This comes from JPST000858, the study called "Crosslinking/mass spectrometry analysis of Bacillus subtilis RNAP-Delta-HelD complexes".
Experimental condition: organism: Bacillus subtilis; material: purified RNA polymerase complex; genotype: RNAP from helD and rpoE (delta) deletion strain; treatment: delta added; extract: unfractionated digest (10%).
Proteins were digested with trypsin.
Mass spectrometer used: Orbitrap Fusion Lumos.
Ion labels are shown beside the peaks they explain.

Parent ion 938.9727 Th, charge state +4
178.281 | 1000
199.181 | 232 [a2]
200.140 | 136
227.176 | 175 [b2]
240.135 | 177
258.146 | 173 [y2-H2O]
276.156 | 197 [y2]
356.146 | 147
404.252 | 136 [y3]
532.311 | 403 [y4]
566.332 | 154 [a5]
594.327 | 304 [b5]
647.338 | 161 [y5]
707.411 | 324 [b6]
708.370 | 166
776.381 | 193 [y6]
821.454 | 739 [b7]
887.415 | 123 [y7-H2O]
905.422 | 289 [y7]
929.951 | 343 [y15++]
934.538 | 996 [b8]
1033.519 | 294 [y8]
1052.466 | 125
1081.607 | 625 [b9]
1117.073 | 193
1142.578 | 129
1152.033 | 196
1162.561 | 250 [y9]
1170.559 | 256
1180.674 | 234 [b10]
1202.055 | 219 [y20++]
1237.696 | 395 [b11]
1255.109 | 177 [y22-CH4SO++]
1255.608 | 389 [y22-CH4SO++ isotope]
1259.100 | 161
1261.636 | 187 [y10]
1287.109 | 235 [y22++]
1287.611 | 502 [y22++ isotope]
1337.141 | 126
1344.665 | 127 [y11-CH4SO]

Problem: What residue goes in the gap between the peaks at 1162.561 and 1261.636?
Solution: A difference of 99.075 is observed; it matches valine (V), residue mass 99.068.

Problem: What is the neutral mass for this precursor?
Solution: 3751.862 Da, the result of (m/z minus 1.00728) times 4.

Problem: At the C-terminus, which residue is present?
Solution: Lysine [K].

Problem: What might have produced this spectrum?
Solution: ILTEHLNIFVGLTDEAQHAEIM[Oxidation]VEKEEDQKEK
Confidence in the match: firm

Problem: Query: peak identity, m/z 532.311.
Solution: The annotation at m/z 532.311 is y4, which stands for the last 4 residues (QKEK), charge 1+.